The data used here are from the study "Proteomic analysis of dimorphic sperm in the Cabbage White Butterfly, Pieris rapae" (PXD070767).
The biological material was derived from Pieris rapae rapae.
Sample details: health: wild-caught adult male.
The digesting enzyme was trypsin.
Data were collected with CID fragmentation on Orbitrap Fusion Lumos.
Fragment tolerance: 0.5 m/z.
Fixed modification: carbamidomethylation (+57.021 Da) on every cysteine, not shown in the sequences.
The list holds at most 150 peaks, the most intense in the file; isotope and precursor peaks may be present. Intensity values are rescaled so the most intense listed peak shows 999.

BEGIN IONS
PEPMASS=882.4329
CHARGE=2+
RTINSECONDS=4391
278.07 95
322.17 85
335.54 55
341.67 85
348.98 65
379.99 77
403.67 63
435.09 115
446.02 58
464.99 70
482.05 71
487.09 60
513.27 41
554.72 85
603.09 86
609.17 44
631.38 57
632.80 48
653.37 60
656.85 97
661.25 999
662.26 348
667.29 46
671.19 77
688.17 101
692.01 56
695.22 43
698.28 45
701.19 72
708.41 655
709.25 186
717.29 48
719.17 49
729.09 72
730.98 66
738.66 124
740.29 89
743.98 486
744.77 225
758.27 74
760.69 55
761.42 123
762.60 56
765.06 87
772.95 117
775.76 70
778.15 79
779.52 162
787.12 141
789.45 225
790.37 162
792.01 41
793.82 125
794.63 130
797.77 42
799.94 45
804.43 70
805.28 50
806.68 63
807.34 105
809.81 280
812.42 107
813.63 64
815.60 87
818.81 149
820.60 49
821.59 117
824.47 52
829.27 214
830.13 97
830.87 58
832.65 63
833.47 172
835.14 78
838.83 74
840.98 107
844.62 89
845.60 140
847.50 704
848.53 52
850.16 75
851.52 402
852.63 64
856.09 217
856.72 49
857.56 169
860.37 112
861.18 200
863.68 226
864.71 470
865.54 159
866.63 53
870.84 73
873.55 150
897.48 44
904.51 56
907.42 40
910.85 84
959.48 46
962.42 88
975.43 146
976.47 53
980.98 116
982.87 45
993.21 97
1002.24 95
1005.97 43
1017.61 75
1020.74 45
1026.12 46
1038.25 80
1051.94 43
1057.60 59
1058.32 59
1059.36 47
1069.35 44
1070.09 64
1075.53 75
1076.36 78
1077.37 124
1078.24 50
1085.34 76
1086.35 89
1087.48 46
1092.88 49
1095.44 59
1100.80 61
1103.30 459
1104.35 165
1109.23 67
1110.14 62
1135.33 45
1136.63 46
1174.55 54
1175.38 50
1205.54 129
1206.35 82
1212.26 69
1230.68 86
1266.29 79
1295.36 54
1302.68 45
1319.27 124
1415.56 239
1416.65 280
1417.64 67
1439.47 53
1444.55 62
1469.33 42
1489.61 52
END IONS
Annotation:
y2 322.17
y3 435.09
y5 661.25
y7 860.37
y9 1076.36
y10 1205.54
y12 1415.56
y12++ 708.41
y13++ 743.98
b2 278.07
b3 348.98
b4 446.02
b6 688.17
b10 1103.30
b6-NH3 671.19
b10-H2O 1085.34
b10-NH3 1086.35
y6 or b7 789.45
y8 or b9 975.43
parent-H2O++ 873.55
y5 13C 662.26
b10-NH3 13C 1087.48
b10 13C 1104.35
y10 13C 1206.35
Sequence: YNAPIETDAQPELFR
Probability: 0.99
Runners-up: -
Elemental formula: C79H118N20O26
Matched intensity: 30%
Backbone bonds with an ion: 9 of 14
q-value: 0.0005
Observed mass: 1762.851 Da
Order not shown by the fragments: Y1-N2, T7-D8, A9-Q10, P11-E12, F14-R15